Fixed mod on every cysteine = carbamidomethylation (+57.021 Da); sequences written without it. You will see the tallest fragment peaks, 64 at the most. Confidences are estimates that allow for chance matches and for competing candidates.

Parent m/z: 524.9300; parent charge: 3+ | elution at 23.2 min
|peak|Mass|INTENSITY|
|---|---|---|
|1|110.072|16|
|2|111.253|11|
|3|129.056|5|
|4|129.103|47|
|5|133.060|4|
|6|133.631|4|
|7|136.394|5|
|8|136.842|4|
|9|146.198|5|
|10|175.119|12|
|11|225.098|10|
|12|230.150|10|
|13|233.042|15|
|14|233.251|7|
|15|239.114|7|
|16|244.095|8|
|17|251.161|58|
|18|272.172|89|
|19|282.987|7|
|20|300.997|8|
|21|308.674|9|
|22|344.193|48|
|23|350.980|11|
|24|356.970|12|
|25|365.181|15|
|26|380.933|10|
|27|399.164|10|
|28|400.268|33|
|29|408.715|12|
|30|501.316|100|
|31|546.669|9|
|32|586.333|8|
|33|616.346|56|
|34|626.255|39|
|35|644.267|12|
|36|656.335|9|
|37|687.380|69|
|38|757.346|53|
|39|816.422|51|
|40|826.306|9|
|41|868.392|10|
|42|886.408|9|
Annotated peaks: y1 +R 175.119 | y2 +P 272.172 | y3 +K 400.268 | y4 +T 501.316 | y4 2+ 251.161 | y5 +D 616.346 | y5 2+ 308.674 | y6 +A 687.380 | y6 2+ 344.193 | y7 +E 816.422 | y7 2+ 408.715 | y12 2+ 656.335 | b4 399.164 | b7 +TSG 644.267 | b8 +I 757.346 | b3-H2O 244.095 | b7-H2O 626.255 | internal SH 225.098 | internal TK 230.150 | internal HT 239.114 | immonium H 110.072
Call: SSSHTSGIEADTKPR (good, 90%)
Modified residues: none | Molecular formula: C63H105N21O26 | Monoisotopic mass: 1571.7540 Da | Mass error: +9.0 ppm | Share of listed intensity explained: 77% | Protein match: FERM domain-containing protein 6 (FRMD6, Q96NE9) | Residues: 390-404 | Organism: Homo sapiens | Measured neutral mass: 1571.768 Da

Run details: The specimen is from Homo sapiens. Fragmentation: HCD.